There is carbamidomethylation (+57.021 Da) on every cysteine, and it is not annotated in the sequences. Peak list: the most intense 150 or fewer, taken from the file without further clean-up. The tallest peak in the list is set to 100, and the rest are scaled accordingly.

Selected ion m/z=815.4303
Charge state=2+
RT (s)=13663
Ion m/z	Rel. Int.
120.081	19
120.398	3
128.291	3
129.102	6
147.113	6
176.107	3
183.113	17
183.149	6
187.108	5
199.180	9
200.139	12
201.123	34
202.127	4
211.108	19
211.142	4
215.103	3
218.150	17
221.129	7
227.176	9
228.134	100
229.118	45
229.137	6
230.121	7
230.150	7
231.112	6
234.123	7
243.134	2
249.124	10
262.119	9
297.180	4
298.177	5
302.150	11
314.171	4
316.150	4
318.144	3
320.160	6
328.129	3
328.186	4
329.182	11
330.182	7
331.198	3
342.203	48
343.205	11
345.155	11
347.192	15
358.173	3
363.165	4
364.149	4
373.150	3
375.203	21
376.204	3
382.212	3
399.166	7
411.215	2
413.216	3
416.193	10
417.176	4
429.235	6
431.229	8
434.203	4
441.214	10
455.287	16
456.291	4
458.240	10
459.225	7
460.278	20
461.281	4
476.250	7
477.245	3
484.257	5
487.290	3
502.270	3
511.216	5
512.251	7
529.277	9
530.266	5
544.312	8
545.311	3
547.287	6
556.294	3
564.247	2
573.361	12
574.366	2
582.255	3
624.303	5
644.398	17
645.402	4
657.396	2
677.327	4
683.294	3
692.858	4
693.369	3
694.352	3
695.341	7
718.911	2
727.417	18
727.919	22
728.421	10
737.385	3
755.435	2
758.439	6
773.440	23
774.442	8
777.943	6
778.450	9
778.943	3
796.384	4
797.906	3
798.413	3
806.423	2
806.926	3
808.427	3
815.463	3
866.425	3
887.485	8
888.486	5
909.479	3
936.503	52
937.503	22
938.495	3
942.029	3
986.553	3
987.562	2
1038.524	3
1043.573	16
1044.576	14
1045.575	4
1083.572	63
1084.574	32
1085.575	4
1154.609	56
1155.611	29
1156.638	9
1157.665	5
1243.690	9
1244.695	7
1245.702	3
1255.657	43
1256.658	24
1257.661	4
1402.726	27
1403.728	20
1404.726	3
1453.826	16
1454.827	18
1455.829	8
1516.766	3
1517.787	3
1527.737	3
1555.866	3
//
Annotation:
y1 +K	147.113
y2 +A	218.150
y3 +E	347.192
y4 +L	460.278
y5 +L	573.361
y6 +A	644.398
y7 +E	773.440
y8 +Y	936.503
y9 +F	1083.572
y10 +A	1154.609
y11 +T	1255.657
y12 +F	1402.726
y13 +N	1516.766
b2 +LN	228.134
b3 +F	375.203
b4 +T	476.250
b5 +A	547.287
b6 +F	694.352
y1-18	129.102
y2-17	201.123
y3-18	329.182
y7-18	755.435
y12-18(2+)	692.858
b2-17	211.108
b3-17	358.173
b4-18	458.240
b4-17	459.225
b5-18	529.277
b5-17	530.266
b6-17	677.327
a2	200.139
parent-18(2+)	806.423
LL-28 internal	199.180
FT-28 internal	221.129
LL internal	227.176
FT-18 internal	231.112
NF-28 internal	234.123
LE internal	243.134
FT internal	249.124
NF internal	262.119
FTA-18 internal	302.150
EAL internal	314.171
FTA internal	320.160
NFT-18 internal	345.155
NFT internal	363.165
YEA internal	364.149
NFTA internal	434.203
AFYE internal	511.216
F immonium	120.081
y2-17 isotope	202.127
b2 isotope	229.137
b3 isotope	376.204
y4 isotope	461.281
y5 isotope	574.366
y6 isotope	645.402
y7 isotope	774.442
parent-18(2+) isotope	806.926
y8 isotope	937.503
y9 isotope	1084.574
y9 2nd isotope	1085.575
y10 isotope	1155.611
y11 isotope	1256.658
y11 2nd isotope	1257.661
y12 isotope	1403.728
y12 2nd isotope	1404.726
Interpretation: LNFTAFYEALLEAK
Estimated confidence: 99%
Theoretical neutral mass: 1628.8450 Da
Precursor error: +0.6 ppm
Bonds covered: 13 of 13
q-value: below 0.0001
Measured neutral mass: 1628.846 Da
Residues whose order the peaks leave open: none

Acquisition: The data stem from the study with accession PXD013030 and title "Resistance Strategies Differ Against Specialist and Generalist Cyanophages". Experimental condition: organism: Synechococcus; treatment: cyanophage infection. Protease for the digest: trypsin. Instrument = Q Exactive; fragmentation = HCD.